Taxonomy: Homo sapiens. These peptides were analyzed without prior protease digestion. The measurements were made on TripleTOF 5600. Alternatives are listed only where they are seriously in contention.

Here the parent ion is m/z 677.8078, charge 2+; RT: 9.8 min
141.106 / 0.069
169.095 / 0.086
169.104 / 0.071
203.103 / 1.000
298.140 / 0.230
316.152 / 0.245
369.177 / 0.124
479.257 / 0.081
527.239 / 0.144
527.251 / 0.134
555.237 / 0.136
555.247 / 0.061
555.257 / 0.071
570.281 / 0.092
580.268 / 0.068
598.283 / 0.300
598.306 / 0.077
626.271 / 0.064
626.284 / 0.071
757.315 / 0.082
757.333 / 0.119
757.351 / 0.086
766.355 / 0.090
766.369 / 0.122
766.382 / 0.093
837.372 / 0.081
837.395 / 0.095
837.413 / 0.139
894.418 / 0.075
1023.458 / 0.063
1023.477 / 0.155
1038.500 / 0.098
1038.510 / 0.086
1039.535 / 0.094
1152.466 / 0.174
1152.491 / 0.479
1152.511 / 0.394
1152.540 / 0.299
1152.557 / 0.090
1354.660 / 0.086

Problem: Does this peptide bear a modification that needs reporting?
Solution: None.

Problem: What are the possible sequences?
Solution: APAESAAPAAGEEPS
Confidence in the match: 0.99

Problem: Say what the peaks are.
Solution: 141.106 -> a2, 169.095 -> b2, 203.103 -> y2, 298.140 -> int. PAE, 369.177 -> b4, 527.251 -> b6, 555.237 -> int. PAAGEE, 570.281 -> a7, 580.268 -> b7-H2O, 598.283 -> b7, 757.333 -> y8, 766.369 -> b9, 837.413 -> b10, 894.418 -> b11, 1023.477 -> b12, 1152.511 -> b13

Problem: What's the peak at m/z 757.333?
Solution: At m/z 757.333 the ion is y8, which denotes the last 8 residues (PAAGEEPS), charge 1+.

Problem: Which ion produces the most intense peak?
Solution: m/z 203.103 = y2; the last 2 residues (PS), charge 1+.

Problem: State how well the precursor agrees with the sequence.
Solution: By calculation the m/z is 677.8097, which means an error of -2.8 ppm.